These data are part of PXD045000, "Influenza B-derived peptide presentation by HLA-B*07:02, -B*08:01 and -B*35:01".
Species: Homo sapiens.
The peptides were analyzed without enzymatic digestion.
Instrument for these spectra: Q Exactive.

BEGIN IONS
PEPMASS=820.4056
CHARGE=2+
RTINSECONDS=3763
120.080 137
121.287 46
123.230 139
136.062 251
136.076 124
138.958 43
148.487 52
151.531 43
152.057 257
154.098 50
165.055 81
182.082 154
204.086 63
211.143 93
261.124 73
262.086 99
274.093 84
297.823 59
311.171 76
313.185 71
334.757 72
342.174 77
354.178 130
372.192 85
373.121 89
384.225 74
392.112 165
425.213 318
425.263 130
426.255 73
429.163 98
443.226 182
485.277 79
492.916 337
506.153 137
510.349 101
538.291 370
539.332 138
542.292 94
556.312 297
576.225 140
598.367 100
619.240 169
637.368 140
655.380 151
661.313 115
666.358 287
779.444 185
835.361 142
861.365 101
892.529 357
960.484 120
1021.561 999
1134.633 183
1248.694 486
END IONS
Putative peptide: DEM(ox)NIEIIRNTLY, probability 0.99
Modifications: oxidation on M3
Elemental formula: C70H114N18O25S
Share of listed intensity explained: 38%
Backbone bonds with an ion: 7 of 12
Protein: V-type proton ATPase subunit d 1 (ATP6V0D1, P61421)
Organism: Homo sapiens
Precursor neutral mass: 1638.797 Da
Labelled peaks: 182.082: y1 +Y | 666.358: y5 | 779.444: y6 +I | 892.529: y7 +I | 1021.561: y8 +E | 1134.633: y9 +I | 1248.694: y10 +N | 392.112: b3 +DEM(ox) | 506.153: b4 +N | 619.240: b5 +I | 861.365: b7 +EI | 136.076: immonium Y